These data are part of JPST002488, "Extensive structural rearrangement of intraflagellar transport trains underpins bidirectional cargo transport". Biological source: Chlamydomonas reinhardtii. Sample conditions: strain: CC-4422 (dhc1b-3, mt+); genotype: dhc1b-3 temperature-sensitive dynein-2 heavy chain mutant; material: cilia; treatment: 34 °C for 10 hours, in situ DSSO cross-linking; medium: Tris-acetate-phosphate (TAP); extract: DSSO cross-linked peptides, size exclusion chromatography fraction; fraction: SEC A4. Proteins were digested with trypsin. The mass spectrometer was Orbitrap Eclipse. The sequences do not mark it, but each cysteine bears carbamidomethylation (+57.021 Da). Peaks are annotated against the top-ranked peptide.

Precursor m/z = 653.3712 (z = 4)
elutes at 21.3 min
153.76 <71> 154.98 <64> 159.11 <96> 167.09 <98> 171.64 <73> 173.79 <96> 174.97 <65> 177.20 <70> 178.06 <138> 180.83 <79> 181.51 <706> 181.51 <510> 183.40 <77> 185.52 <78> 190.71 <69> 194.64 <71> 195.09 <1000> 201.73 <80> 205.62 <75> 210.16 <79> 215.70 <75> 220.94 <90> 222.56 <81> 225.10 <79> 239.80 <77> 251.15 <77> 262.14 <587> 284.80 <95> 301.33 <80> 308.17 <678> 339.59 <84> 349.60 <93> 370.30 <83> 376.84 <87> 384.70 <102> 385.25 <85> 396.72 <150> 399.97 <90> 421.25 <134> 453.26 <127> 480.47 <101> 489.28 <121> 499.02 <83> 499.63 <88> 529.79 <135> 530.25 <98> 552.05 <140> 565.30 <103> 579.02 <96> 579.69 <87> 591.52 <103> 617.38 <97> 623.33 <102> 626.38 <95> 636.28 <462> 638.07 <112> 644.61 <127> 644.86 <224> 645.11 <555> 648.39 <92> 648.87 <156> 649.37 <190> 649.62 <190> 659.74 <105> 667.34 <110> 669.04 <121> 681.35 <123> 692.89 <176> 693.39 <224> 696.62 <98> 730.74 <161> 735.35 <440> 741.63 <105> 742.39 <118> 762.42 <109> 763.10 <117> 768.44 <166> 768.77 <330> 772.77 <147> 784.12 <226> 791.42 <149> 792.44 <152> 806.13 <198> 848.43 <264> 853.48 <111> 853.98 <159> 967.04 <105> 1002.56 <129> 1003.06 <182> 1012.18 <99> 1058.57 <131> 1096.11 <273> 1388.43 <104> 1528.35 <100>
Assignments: 167.09: a(2); 195.09: b(2); 262.14: y(2); 308.17: b(3); 385.25: int LVTA; 396.72: b(8)++; 421.25: b(4); 453.26: b(9)++; 529.79: y(10)++; 636.28: y(6); 648.87: precursor-H2O++++; 692.89: y(13)++; 693.39: y(13)++ M+1; 730.74: y(21)+++; 735.35: y(7); 768.44: y(22)+++; 768.77: y(22)+++ M+1; 792.44: b(8); 806.13: y(23)+++; 848.43: y(8); 853.48: y(16)++; 853.98: y(16)++ M+1; 967.04: y(18)++; 1002.56: y(19)++; 1003.06: y(19)++ M+1; 1058.57: y(10)
Suggested sequence: GHLLSVANLALHPTKPILVTASDDK
Reliability: near certain, 99%
Chemical formula: C117H196N32O35
Theoretical neutral mass: 2609.4541 Da
Precursor error: +0.6 ppm
Matched intensity: 43%
Observed mass: 2609.456 Da